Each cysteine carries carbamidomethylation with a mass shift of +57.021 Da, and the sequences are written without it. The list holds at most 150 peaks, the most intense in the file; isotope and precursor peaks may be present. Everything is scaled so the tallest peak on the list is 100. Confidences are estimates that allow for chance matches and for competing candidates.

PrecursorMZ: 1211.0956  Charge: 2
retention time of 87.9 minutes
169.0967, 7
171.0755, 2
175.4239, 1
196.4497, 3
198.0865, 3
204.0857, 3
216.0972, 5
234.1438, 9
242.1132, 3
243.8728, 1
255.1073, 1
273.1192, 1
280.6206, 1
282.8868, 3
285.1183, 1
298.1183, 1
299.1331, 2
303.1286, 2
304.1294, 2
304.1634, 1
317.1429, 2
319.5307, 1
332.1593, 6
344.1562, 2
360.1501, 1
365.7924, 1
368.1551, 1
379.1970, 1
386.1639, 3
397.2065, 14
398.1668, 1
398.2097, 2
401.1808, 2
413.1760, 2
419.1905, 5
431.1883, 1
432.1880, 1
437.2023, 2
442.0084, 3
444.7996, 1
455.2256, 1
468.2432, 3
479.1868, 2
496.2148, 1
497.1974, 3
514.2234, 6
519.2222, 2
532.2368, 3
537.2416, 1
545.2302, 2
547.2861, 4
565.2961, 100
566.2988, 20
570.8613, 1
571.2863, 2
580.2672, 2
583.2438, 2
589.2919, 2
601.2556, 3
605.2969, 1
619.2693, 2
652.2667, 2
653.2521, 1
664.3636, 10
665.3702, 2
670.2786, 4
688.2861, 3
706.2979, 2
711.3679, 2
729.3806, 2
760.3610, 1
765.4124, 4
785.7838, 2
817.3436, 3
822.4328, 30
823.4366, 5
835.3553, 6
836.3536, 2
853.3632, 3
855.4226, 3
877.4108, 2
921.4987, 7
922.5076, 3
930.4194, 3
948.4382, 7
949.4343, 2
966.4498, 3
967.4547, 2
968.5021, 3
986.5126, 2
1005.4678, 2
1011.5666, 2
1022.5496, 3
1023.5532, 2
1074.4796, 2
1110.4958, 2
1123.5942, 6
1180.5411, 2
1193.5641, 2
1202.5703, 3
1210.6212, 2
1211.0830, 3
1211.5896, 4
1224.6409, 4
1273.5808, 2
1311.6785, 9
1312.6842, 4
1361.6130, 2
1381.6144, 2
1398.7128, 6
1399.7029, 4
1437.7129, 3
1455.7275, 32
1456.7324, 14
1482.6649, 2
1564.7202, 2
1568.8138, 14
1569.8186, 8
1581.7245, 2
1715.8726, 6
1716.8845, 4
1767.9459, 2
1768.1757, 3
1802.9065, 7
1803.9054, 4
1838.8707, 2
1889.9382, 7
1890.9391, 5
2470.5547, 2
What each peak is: 234.1438 is y(2), 397.2065 is y(3), 468.2432 is y(4), 565.2961 is y(5), 664.3636 is y(6), 765.4124 is y(7), 822.4328 is y(8), 921.4987 is y(9), 1022.5496 is y(10), 1123.5942 is y(11), 1224.6409 is y(12), 1311.6785 is y(13), 1398.7128 is y(14), 1455.7275 is y(15), 1568.8138 is y(16), 1715.8726 is y(17), 1802.9065 is y(18), 1889.9382 is y(19), 317.1429 is b(4), 532.2368 is b(6), 619.2693 is b(7), 706.2979 is b(8), 853.3632 is b(9), 966.4498 is b(10), 1110.4958 is b(12), 379.1970 is y(3)-H2O, 547.2861 is y(5)-H2O, 1437.7129 is y(15)-H2O, 171.0755 is b(2)-H2O, 242.1132 is b(3)-H2O, 299.1331 is b(4)-H2O, 386.1639 is b(5)-H2O, 514.2234 is b(6)-H2O, 601.2556 is b(7)-H2O, 688.2861 is b(8)-H2O, 835.3553 is b(9)-H2O, 948.4382 is b(10)-H2O, 1005.4678 is b(11)-H2O, 1381.6144 is b(15)-H2O, 1482.6649 is b(16)-H2O, 1581.7245 is b(17)-H2O, 1838.8707 is b(20)-H2O, 1202.5703 is precursor-NH3 2+, 1211.0830 is precursor 2+, 169.0967 is PA internal, 198.0865 is SQ-H2O internal, 216.0972 is SQ internal, 255.1073 is GSQ-H2O internal, 273.1192 is GSQ internal, 285.1183 is SQS-H2O internal, 303.1286 is SQS internal, 332.1593 is PAY internal, 344.1562 is AGSQ internal, 360.1501 is GSQS internal, 419.1905 is PAYS internal, 398.2097 is y(3) 13C, 566.2988 is y(5) 13C, 665.3702 is y(6) 13C, 823.4366 is y(8) 13C, 836.3536 is b(9)-H2O 13C, 922.5076 is y(9) 13C, 949.4343 is b(10)-H2O 13C, 967.4547 is b(10) 13C, 1023.5532 is y(10) 13C, 1211.5896 is precursor 2+ 13C, 1312.6842 is y(13) 13C, 1456.7324 is y(15) 13C, 1569.8186 is y(16) 13C, 1716.8845 is y(17) 13C, 1803.9054 is y(18) 13C, 1890.9391 is y(19) 13C
First choice: TSAGSQSSFLGSSTTTVGTVPAYSK 99%
Mods: none
Elemental formula: C103H165N27O40
Error: +2.4 ppm
Intensity explained: 81%
Protein: Desmoglein-2-like (LOC115592030, A0A671UXE2)
Precursor neutral mass: 2420.177 Da
Residues whose order the peaks leave open: T1-G4, S5-Q6, S24-K25

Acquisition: The sample originates from Sparus aurata. Experimental condition: material: skin mucus; treatment: hypoxia. Digestion of the proteins employed trypsin. The instrument used was Q Exactive.